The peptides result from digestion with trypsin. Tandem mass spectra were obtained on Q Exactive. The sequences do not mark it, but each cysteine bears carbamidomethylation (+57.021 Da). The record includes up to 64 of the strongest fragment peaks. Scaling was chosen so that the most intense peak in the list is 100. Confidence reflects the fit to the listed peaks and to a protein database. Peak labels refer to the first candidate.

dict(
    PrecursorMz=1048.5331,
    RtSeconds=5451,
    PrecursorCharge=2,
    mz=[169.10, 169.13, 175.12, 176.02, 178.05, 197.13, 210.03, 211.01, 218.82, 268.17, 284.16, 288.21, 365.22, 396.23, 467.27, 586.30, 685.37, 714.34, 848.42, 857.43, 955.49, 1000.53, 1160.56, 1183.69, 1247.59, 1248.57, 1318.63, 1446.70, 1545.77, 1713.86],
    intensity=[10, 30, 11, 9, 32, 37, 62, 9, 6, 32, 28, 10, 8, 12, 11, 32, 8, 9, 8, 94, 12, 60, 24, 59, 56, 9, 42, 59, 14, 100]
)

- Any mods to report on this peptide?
  The answer is no.

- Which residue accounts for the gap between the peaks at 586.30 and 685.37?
  gap=99.07; residue=valine (V); residue mass=99.07

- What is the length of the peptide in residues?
  A total of 21 residues.

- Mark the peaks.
  y1: 175.12
y6: 586.30
y7: 685.37
y10: 1000.53
y11: 1160.56
y12: 1247.59
y13: 1318.63
y14: 1446.70
y15: 1545.77
y17: 1713.86
y17^2: 857.43
y19^2: 955.49
b3: 284.16
y17-18^2: 848.42
b2-18: 169.10
b4-18: 365.22
internal VP-28: 169.13
internal VP: 197.13
internal VPA: 268.17
internal PAVQ: 396.23
internal PAVQA: 467.27

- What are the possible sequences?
  SVPVPAVQASCPAFVGPAADR (confidence 0.99)

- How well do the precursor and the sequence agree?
  The error is -0.2 ppm relative to the theoretical m/z of 1048.5333.

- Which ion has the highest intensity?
  m/z 1713.86 represents y17, namely the last 17 residues (PAVQASCPAFVGPAADR), charge 1+.